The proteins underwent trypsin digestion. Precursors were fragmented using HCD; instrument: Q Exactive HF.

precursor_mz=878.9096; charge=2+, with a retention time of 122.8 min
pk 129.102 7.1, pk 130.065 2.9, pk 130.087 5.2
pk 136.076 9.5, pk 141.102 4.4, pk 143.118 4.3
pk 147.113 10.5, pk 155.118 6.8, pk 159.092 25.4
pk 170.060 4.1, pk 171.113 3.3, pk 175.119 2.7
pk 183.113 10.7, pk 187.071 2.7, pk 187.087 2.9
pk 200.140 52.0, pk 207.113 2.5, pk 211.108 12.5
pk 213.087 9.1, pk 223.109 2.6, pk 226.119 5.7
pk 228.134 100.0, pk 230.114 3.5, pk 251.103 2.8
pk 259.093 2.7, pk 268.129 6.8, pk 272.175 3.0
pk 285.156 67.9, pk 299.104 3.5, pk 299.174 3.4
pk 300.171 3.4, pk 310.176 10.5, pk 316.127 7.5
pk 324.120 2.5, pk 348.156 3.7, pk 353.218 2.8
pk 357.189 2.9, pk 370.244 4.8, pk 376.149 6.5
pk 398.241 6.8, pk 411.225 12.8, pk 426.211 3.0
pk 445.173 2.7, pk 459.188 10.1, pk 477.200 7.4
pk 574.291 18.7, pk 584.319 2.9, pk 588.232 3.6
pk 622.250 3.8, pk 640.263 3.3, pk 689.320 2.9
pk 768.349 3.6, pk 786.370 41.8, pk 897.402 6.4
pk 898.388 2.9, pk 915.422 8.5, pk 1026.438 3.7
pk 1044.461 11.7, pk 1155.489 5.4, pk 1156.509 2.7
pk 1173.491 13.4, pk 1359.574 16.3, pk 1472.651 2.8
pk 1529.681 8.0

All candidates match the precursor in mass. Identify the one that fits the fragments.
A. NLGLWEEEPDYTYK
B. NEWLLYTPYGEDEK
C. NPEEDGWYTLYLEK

Candidate A. Count of matched b and y ions: 16 for A, 1 for B and 1 for C.

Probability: 0.99
What each peak is:
228.134  b2
285.156  b3
200.140  a2
786.370  y6
159.092  imm W
574.291  y4
1359.574  y10
1173.491  y9
411.225  y3
211.108  b2-NH3
1044.461  y8
147.113  y1
310.176  y2
136.076  imm Y
213.087  internal PD
915.422  y7
1529.681  y12
316.127  internal WE
477.200  internal PDYT
129.102  y1-H2O
268.129  b3-NH3
398.241  b4
376.149  internal PDY
897.402  y7-H2O
1155.489  y9-H2O
130.087  y1-NH3
370.244  a4
143.118  internal LG-CO
1026.438  y8-H2O
768.349  y6-H2O
300.171  internal LW
640.263  internal PDYTY
171.113  internal LG
272.175  internal LW-CO
689.320  y5
584.319  b5
898.388  y7-NH3
1472.651  y11
259.093  internal EE
445.173  internal WEE